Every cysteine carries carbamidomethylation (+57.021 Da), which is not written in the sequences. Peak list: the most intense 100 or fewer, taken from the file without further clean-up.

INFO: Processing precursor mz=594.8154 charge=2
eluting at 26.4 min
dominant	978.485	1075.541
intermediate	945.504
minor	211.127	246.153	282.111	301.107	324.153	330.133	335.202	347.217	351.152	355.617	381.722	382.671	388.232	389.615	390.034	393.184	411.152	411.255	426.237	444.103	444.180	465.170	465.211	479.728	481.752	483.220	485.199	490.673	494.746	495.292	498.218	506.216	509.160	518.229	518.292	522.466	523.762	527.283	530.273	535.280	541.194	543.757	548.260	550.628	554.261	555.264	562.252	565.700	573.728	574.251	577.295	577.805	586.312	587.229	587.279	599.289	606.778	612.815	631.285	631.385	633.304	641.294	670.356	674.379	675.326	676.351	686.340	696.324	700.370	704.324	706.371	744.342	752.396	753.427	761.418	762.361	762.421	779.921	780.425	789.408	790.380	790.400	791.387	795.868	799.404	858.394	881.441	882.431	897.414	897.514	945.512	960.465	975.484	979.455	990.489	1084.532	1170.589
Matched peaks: int PPE at 324.15, y6 at 518.29, int PESFT at 562.25, parent-NH3^2 at 586.31, y8 at 752.40, y9 at 881.44, y10-H2O at 960.47, y10 at 978.49, y11 at 1075.54
Possible identities:
1) LPPESFTAAGAK (fairly confident, 90%)
PTMs: none
Chemical formula: C54H85N13O17
Mass error: -2.0 ppm
Organism: Caulobacter vibrioides

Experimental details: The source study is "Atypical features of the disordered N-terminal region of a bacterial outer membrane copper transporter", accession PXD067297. Derived from Caulobacter vibrioides NA1000. Conditions of this sample: strain: NA1000; medium: PYE. Digested with trypsin. Analysis was carried out on timsTOF Pro.